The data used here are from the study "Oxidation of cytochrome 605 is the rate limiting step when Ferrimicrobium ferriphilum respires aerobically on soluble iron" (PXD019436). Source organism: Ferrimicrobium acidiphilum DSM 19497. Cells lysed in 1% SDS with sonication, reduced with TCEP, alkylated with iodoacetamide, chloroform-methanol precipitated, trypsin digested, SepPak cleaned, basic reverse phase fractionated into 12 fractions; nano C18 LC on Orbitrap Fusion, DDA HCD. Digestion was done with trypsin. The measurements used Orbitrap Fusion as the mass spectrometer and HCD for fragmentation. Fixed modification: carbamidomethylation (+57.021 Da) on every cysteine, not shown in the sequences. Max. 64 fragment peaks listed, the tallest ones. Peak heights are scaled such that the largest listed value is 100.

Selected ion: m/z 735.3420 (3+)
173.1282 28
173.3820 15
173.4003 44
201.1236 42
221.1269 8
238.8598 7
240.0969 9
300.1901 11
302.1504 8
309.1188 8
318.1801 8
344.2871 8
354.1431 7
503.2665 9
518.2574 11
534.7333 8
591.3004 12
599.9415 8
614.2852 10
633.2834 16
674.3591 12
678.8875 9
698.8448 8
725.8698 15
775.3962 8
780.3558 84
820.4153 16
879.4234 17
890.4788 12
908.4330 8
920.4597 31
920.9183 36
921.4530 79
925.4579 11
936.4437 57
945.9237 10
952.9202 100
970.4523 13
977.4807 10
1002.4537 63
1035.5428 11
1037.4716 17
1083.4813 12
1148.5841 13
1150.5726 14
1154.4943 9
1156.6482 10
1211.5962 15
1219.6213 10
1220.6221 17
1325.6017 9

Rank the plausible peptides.
TVVPGHGEICAM(ox)GVFDDVER, very strong

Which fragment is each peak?
a2 (173.13); b2 (201.12); b3 (300.19); y4 (518.26); y5 (633.28); y6 (780.36); y7 (879.42); b9 (890.48); y17-CH4SO^2+ (920.92); y8 (936.44); y17^2+ (952.92); y18-CH4SO^2+ (970.45); y18^2+ (1002.45); y9 (1083.48); b13 (1325.60)

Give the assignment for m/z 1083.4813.
The ion y9 accounts for m/z 1083.4813: the last 9 residues (MGVFDDVER), charge 1+.

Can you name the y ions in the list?
y4, y5, y6, y7, y8, y9, y17 and y18.

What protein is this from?
Hydroxyacylglutathione hydrolase (gloB3, A0A0D8FSA8), residues 195 to 214.